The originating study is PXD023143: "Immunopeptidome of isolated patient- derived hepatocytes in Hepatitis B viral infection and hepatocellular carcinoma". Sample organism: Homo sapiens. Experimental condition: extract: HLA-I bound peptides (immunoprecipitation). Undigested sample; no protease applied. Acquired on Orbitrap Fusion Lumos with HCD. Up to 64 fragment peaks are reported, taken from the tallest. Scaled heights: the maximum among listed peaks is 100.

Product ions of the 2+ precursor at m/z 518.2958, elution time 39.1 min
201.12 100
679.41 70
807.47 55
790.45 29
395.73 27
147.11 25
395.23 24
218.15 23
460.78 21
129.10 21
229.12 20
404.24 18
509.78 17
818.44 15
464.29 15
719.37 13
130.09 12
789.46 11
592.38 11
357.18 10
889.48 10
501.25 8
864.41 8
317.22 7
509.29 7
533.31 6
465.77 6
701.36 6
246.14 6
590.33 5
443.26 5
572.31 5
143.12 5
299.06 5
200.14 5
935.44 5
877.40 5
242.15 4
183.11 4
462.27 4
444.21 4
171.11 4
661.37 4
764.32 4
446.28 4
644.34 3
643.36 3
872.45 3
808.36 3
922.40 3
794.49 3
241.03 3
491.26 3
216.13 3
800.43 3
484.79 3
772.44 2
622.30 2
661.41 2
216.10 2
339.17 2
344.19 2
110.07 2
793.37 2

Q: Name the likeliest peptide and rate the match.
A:
1. DLQSKFVAK (99%)

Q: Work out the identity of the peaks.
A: 147.11 [y(1)+], 218.15 [y(2)+], 317.22 [y(3)+], 464.29 [y(4)+], 592.38 [y(5)+], 679.41 [y(6)+], 807.47 [y(7)+], 404.24 [y(7)++], 460.78 [y(8)++], 229.12 [b(2)+], 357.18 [b(3)+], 444.21 [b(4)+], 572.31 [b(5)+], 719.37 [b(6)+], 818.44 [b(7)+], 889.48 [b(8)+], 129.10 [y(1)-H2O+], 130.09 [y(1)-NH3+], 200.14 [y(2)-H2O+], 446.28 [y(4)-H2O+], 661.41 [y(6)-H2O+], 789.46 [y(7)-H2O+], 790.45 [y(7)-NH3+], 395.23 [y(7)-H2O++], 395.73 [y(7)-NH3++], 339.17 [b(3)-H2O+], 701.36 [b(6)-H2O+], 800.43 [b(7)-H2O+], 872.45 [b(8)-NH3+], 201.12 [a(2)+], 509.29 [precursor-H2O++], 509.78 [precursor-NH3++], 143.12 [int. VA-CO], 171.11 [int. VA], 216.10 [int. QS], 216.13 [int. SK], 242.15 [int. LQ], 344.19 [int. QSK], 462.27 [int. SKFV], 491.26 [int. QSKF]

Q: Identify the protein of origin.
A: Kinectin (KTN1, Q86UP2), residues 517 to 525.

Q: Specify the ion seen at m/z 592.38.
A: The signal at m/z 592.38 corresponds to y(5)+, namely the last 5 residues (KFVAK), charge 1+.

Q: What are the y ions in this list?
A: y1, y2, y3, y4, y5, y6, y7 and y8.

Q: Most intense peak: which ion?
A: The peak at m/z 201.12 belongs to a(2)+, i.e. the first 2 residues (DL), charge 1+, minus CO.